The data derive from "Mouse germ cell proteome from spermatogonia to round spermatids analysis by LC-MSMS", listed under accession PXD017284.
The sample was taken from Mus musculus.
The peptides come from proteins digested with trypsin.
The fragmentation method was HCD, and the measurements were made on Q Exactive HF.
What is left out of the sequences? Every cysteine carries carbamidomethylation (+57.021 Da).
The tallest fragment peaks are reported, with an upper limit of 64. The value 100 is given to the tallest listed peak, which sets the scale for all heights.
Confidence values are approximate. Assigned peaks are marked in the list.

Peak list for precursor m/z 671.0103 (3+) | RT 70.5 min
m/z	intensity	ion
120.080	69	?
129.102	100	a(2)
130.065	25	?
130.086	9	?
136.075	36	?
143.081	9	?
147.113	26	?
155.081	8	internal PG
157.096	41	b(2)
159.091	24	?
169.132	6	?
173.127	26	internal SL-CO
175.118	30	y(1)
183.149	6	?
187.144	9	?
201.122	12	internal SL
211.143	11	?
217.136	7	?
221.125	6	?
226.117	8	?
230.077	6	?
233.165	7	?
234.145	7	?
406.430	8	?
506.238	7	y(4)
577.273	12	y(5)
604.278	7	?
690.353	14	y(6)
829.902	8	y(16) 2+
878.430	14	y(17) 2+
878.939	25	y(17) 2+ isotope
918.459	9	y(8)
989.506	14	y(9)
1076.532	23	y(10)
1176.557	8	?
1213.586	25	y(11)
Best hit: GVVPGSTSLHSAEVLAEMAR
Confidence in the match: 0.99
Alternative assignments: -
Modifications: none | Calculated monoisotopic mass: 2010.0204 Da | Explained intensity: 55% | Bonds covered: 11 of 19 | Specificity: one end was not made by the enzyme | Stretches of unproven order: G1-V2, G5-L9, E13-V14, E17-A19